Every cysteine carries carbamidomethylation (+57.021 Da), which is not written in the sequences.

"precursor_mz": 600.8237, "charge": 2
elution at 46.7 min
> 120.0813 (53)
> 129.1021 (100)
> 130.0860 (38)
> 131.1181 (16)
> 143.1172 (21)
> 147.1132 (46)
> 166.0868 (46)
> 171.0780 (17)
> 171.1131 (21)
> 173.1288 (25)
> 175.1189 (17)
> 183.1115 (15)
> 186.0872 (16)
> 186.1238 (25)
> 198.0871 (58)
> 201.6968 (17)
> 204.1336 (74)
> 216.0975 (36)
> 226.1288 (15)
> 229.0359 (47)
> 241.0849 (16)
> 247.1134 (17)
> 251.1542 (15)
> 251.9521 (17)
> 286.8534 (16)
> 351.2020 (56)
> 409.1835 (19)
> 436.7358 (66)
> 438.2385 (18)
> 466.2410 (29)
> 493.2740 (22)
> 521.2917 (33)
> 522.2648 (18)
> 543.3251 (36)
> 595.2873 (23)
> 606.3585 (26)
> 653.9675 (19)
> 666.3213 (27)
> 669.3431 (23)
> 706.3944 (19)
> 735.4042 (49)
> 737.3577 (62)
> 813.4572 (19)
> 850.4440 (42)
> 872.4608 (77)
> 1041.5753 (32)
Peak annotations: F immonium = 120.08, y1-H2O = 129.10, y1-NH3 = 130.09, y1 = 147.11, y2-H2O = 186.12, b3-H2O = 198.09, y2 = 204.13, b3 = 216.10, y3 = 351.20, internal HEAA = 409.18, y8++ = 436.74, b5 = 466.24, y9++ = 493.27, b6 = 595.29, y6 = 606.36, b7 = 666.32, y7 = 735.40, b8 = 737.36, b9 = 850.44, y8 = 872.46
Interpretation: GSALHEAALFGK
P(correct): 0.99
Lower-ranked matches: nothing close
Molecular formula: C54H85N15O16 | Calculated mass: 1199.6299 Da | Mass error: +2.5 ppm | Explained intensity: 62% | Bond coverage: 9 of 11 | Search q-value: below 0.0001 | Residues whose order the peaks leave open: G1-A3

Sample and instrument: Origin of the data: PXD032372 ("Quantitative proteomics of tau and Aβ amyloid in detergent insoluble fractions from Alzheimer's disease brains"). The sample was prepared from Homo sapiens. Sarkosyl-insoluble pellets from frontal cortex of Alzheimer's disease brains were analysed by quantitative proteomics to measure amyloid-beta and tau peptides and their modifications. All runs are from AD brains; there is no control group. The sample: material: frontal cortex; clinical group: Alzheimer's disease. Digested with trypsin. Setup: Orbitrap Eclipse, HCD.